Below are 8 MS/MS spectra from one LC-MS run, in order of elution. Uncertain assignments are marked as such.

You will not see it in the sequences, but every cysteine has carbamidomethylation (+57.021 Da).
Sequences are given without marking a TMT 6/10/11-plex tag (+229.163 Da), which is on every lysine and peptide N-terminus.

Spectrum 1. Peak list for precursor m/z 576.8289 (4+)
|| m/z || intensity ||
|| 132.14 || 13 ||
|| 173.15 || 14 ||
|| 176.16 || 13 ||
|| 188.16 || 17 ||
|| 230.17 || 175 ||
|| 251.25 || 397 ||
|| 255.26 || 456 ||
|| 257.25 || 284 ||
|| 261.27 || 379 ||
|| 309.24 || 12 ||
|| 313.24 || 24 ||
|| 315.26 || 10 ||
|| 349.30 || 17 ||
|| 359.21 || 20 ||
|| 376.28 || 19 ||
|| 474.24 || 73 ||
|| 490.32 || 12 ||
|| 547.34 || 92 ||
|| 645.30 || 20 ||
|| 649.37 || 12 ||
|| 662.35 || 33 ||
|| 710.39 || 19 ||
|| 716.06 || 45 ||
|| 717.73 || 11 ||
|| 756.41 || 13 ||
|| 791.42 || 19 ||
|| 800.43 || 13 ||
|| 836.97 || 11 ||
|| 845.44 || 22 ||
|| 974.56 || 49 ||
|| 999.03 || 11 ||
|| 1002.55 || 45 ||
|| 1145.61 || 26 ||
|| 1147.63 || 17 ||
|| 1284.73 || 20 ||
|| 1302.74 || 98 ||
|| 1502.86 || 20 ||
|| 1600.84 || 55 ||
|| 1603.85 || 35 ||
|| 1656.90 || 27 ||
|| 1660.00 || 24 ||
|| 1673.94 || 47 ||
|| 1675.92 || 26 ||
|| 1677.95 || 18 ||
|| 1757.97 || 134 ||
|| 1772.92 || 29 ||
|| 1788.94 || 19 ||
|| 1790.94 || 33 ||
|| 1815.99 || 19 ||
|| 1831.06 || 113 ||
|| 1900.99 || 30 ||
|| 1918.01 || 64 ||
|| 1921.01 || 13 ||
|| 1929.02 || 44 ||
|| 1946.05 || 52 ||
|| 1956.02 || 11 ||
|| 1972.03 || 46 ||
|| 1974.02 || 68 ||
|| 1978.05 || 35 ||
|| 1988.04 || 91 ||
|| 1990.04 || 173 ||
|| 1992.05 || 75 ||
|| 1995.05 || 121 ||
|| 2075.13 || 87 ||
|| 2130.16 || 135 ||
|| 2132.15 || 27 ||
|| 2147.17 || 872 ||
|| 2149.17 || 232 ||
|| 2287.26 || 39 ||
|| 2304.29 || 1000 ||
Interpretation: EDGNKPGKEDGNK
Match probability: 90%
Other candidates: none in contention
Formula: C87[13C]16H170N22[15N]4O32
Precursor error: -1.2 ppm
Protein's organism: Staphylococcus aureus
Annotated peaks:
m/z 2304.29: parent
m/z 230.17: intact tag
m/z 1757.97: b10
m/z 1831.06: y11
m/z 1302.74: y8
m/z 547.34: y3
m/z 474.24: b2
m/z 974.56: a5
m/z 1002.55: b5
m/z 1929.02: b12
m/z 1660.00: y9
m/z 359.21: b1
m/z 1284.73: y8-H2O
m/z 645.30: b4
m/z 376.28: y1
m/z 791.42: y5
m/z 490.32: y2
m/z 649.37: y12(3+)

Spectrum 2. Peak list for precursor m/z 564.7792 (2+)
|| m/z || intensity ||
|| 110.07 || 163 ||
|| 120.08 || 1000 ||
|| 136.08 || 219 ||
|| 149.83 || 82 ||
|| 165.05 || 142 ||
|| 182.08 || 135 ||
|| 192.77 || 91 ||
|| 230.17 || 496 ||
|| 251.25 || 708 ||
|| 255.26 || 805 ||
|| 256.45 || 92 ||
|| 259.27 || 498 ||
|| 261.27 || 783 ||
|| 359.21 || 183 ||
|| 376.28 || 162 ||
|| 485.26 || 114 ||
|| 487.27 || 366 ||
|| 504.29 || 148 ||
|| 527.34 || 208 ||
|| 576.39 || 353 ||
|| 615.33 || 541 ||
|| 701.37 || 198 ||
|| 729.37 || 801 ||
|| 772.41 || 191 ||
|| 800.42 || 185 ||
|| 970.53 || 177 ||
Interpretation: EQQNAFY
Match probability: 99%
Other candidates: none in contention
Formula: C48[13C]4H74N11[15N]O16
Precursor error: -1.0 ppm
Protein's organism: Staphylococcus aureus
Termini: one end was not made by the enzyme
Annotated peaks:
m/z 120.08: imm. F
m/z 729.37: b4
m/z 615.33: b3
m/z 230.17: intact tag
m/z 487.27: b2
m/z 136.08: imm. Y
m/z 772.41: a5
m/z 800.42: b5
m/z 359.21: b1
m/z 182.08: y1

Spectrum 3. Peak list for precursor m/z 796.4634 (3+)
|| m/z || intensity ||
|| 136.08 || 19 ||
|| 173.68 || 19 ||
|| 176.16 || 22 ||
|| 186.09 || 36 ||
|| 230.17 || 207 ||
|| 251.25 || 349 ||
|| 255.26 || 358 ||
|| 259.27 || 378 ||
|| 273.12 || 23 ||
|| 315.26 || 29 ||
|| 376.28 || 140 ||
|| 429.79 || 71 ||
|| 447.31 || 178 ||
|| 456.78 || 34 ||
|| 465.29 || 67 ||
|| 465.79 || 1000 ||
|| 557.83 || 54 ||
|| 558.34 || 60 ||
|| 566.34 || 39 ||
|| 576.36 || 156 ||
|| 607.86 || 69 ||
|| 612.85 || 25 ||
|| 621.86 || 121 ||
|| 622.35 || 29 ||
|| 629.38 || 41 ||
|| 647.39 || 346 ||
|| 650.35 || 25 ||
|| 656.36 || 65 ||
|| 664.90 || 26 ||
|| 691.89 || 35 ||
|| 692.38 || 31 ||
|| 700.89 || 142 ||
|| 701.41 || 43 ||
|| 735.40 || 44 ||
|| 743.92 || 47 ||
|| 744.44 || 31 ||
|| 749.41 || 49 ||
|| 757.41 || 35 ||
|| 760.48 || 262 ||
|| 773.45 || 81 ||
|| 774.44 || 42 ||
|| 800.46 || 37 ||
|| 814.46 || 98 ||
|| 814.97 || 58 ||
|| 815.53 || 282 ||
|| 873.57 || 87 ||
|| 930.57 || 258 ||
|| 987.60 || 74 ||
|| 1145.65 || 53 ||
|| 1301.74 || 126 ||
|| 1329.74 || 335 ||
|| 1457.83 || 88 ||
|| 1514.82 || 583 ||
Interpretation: LKDDPSQSANLLAEAK
Match probability: 99%
Other candidates: none in contention
Formula: C96[13C]12H182N23[15N]3O33
Precursor error: +0.3 ppm
Protein's organism: Staphylococcus aureus
Termini: one end was not made by the enzyme
Annotated peaks:
m/z 465.79: b4(2+)
m/z 1514.82: b10
m/z 647.39: y4
m/z 1329.74: b8
m/z 815.53: b3
m/z 760.48: y5
m/z 930.57: b4
m/z 230.17: intact tag
m/z 447.31: y2
m/z 576.36: y3
m/z 700.89: b9(2+)
m/z 376.28: y1
m/z 1301.74: a8
m/z 621.86: b7(2+)
m/z 814.46: b11(2+)
m/z 1457.83: y12
m/z 873.57: y6
m/z 987.60: y7
m/z 656.36: b8-H2O(2+)
m/z 558.34: y3-H2O
m/z 557.83: b6(2+)
m/z 749.41: b10-NH3(2+)
m/z 629.38: y4-H2O
m/z 186.09: int(AN)
m/z 691.89: b9-H2O(2+)
m/z 456.78: b4-H2O(2+)
m/z 692.38: b9-NH3(2+)
m/z 315.26: a1
m/z 612.85: b7-H2O(2+)
m/z 273.12: int(SAN)

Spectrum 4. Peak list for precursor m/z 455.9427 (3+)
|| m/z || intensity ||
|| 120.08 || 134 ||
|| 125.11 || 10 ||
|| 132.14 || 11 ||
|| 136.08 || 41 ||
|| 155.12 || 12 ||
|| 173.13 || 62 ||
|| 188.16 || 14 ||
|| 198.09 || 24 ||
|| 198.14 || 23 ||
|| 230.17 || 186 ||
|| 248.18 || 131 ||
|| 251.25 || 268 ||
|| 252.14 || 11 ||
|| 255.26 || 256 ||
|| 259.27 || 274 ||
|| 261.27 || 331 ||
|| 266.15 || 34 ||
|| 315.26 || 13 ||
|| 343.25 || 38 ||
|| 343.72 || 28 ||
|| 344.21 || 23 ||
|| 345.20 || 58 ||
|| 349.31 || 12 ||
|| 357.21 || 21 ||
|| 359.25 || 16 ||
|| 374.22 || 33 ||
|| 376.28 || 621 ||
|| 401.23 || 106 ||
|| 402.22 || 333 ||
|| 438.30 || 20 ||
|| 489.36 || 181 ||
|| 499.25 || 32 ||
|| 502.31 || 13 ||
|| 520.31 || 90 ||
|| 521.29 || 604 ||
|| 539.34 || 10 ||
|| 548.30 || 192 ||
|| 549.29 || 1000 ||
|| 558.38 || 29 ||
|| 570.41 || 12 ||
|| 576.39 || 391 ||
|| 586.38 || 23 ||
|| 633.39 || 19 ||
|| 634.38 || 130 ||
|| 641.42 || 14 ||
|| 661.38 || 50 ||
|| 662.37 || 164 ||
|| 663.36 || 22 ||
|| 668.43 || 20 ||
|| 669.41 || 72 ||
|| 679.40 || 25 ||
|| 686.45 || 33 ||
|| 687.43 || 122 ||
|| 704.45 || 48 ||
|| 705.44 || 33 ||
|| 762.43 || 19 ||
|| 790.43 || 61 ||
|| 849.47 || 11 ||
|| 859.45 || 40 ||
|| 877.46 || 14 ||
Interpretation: N(+0.98)GFIQSLK
Match probability: 99%
Other candidates: none in contention
Formula: C57[13C]8H106N12[15N]2O17
Precursor error: -0.5 ppm
Protein's organism: Staphylococcus aureus
Annotated peaks:
m/z 549.29: b3
m/z 376.28: y1
m/z 521.29: a3
m/z 576.39: y3
m/z 402.22: b2
m/z 230.17: intact tag
m/z 489.36: y2
m/z 662.37: b4
m/z 120.08: imm. F
m/z 634.38: a4
m/z 687.43: y4-NH3
m/z 790.43: b5
m/z 345.20: b1
m/z 704.45: y4
m/z 859.45: b6-H2O
m/z 374.22: a2
m/z 558.38: y3-H2O
m/z 343.72: y4-H2O(2+)
m/z 344.21: y4-NH3(2+)
m/z 762.43: a5
m/z 359.25: y1-NH3
m/z 877.46: b6
m/z 502.31: y7-H2O(2+)
m/z 849.47: a6

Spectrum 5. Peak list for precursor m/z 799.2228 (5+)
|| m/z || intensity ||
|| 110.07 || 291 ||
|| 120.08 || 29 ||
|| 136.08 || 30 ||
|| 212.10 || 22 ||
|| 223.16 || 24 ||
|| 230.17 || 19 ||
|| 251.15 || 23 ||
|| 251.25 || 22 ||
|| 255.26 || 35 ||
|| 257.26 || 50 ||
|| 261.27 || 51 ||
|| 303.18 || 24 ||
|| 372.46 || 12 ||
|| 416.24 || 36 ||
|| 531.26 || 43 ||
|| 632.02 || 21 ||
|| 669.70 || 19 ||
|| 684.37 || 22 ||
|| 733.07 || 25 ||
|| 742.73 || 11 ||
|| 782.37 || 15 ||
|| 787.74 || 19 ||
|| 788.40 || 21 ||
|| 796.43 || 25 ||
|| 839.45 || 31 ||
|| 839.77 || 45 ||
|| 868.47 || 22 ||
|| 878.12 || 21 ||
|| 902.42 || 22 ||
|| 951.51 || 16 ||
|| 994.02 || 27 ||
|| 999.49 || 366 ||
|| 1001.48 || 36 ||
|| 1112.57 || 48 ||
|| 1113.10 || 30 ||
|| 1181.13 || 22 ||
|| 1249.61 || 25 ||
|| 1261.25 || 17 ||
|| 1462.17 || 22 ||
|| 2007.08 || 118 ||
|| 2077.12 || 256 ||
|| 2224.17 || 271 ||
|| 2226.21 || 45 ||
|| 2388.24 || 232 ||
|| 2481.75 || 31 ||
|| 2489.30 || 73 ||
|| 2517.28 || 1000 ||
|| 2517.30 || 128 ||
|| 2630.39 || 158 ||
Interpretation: ADN(+0.98)KFNKEQQN(+0.98)AFYEILHLPNLNEEQR
Match probability: 35%
Other candidates: ADN(+0.98)KFNKEQQ(+0.98)NAFYEILHLPNLNEEQR (20%); ADN(+0.98)KFNKEQ(+0.98)QNAFYEILHLPNLNEEQR (20%); ADN(+0.98)KFN(+0.98)KEQQNAFYEILHLPNLNEEQR (15%)
These differ only in where the modification sits.
Protein's organism: Staphylococcus aureus
Annotated peaks under the best match:
m/z 2517.28: b15
m/z 999.49: y8
m/z 110.07: imm. H
m/z 2388.24: b14
m/z 2630.39: b16
m/z 2007.08: b11
m/z 2489.30: a15
m/z 1112.57: y9
m/z 839.77: b15(3+)
m/z 531.26: b3
m/z 416.24: b2
m/z 136.08: imm. Y
m/z 1113.10: b13(2+)
m/z 120.08: imm. F
m/z 1249.61: y10
m/z 223.16: int(LH-CO)
m/z 303.18: y2
m/z 251.15: int(LH)
m/z 212.10: int(PN)
m/z 788.40: y6
m/z 669.70: b11(3+)
m/z 230.17: intact tag

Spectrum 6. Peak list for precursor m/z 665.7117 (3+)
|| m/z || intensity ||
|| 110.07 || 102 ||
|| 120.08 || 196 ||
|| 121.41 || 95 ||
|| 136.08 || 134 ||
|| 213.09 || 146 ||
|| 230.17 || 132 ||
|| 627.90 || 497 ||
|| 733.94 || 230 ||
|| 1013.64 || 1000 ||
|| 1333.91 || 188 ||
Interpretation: LKPTDIQPDIFSY
Match probability: 75%
Other candidates: none in contention
Annotated peaks:
m/z 1013.64: b5
m/z 627.90: b7(2+)
m/z 733.94: b9(2+)
m/z 120.08: imm. F
m/z 213.09: int(PD)
m/z 136.08: imm. Y
m/z 230.17: intact tag

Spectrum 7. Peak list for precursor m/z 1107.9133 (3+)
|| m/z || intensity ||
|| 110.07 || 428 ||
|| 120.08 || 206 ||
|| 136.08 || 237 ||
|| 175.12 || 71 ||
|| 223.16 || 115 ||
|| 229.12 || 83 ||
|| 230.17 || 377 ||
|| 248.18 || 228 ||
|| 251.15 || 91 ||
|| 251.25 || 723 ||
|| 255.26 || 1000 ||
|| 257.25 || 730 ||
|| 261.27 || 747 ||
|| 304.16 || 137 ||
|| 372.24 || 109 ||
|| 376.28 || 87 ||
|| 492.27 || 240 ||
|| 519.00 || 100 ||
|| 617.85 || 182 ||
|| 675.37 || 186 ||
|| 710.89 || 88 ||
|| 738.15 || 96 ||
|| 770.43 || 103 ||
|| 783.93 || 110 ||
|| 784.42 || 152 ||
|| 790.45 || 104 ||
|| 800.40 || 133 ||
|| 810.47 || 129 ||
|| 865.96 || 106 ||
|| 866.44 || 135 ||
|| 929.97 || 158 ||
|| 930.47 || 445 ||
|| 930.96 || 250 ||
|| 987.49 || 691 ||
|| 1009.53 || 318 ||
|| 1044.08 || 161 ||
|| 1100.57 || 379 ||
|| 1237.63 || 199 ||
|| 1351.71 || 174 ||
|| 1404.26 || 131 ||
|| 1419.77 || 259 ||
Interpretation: FN(+0.98)KEQQNAFYEILHLPNLTEEQ(+0.98)R
Match probability: 70%
Other candidates: FN(+0.98)KEQQNAFYEILHLPN(+0.98)LTEEQR (5%)
These differ only in where the modification sits.
Annotated peaks under the best match:
m/z 987.49: y8
m/z 110.07: imm. H
m/z 1100.57: y9
m/z 230.17: intact tag
m/z 1419.77: b8
m/z 492.27: b2
m/z 136.08: imm. Y
m/z 120.08: imm. F
m/z 1237.63: y10
m/z 617.85: b6(2+)
m/z 929.97: b11(2+)
m/z 304.16: y2
m/z 783.93: b9(2+)
m/z 175.12: y1

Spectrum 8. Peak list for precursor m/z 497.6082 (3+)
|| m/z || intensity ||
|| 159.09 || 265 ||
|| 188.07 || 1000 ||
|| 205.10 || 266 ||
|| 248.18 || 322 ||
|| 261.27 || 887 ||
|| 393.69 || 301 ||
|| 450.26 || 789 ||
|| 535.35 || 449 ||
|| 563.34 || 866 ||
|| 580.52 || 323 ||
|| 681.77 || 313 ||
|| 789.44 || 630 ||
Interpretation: GYLPEPVTVTW
Match probability: 90%
Other candidates: none in contention
Formula: C69[13C]4H108N13[15N]O19
Precursor error: +0.5 ppm
Termini: one end was not made by the enzyme
Annotated peaks:
m/z 563.34: b3
m/z 450.26: b2
m/z 789.44: b5
m/z 535.35: a3
m/z 205.10: y1
m/z 159.09: imm. W

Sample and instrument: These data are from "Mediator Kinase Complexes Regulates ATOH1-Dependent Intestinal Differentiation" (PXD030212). In terms of species, the sample is from Mus musculus. The study asks how the Mediator kinases CDK8 and CDK19 control intestinal secretory cell differentiation. Mouse small intestinal organoids lacking both kinases were compared with wild-type organoids by phospho-proteomics, and Mediator and SWI/SNF interactors were identified by immunoprecipitation (MED1, MED12, ARID1A, IgG controls). The one deposited run is a TMT-multiplexed mix of conditions. Sample details: material: small intestinal organoids. Proteins were cut into peptides with trypsin. Instrument for these spectra: Orbitrap Exploris 480.